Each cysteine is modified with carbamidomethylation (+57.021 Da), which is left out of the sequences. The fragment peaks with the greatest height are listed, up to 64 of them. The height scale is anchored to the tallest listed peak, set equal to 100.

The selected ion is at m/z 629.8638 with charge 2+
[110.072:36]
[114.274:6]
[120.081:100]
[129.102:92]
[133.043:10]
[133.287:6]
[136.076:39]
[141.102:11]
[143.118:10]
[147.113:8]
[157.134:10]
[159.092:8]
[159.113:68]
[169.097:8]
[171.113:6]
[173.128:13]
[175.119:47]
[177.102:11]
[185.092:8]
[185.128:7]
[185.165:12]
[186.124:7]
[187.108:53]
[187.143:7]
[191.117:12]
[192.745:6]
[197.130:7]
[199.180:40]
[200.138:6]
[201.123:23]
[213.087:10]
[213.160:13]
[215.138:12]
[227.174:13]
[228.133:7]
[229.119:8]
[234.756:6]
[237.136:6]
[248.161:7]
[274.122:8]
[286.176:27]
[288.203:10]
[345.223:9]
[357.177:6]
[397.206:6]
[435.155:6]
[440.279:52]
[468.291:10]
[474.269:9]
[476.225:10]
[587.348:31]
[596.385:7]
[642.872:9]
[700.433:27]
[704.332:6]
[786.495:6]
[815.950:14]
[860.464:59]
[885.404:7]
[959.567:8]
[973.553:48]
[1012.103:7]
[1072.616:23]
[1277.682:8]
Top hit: SVVLCLLEVAR (0.99)
Elemental formula: C55H99N15O16S | Calculated mass: 1257.7115 Da | Precursor error: +1.2 ppm | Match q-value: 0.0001 | From protein: GAS2-like protein 1 (GAS2L1, Q99501) | Protein positions: 135-145 | Neutral mass: 1257.713 Da
Peak annotations: 175.119: y1 +R; 345.223: y3 +VA; 474.269: y4 +E; 587.348: y5 +L; 700.433: y6 +L; 860.464: y7 +C; 973.553: y8 +L; 1072.616: y9 +V; 187.108: b2 +SV; 286.176: b3 +V; 169.097: b2-H2O; 159.113: a2; 133.043: C(cam) immonium

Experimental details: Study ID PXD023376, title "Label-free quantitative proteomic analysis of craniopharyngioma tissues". Sampled organism(s): Homo sapiens. Sample details: material: tumor tissue; clinical group: adamantinomatous craniopharyngioma. The peptides result from digestion with trypsin. Acquisition details: instrument Q Exactive Plus, fragmentation HCD.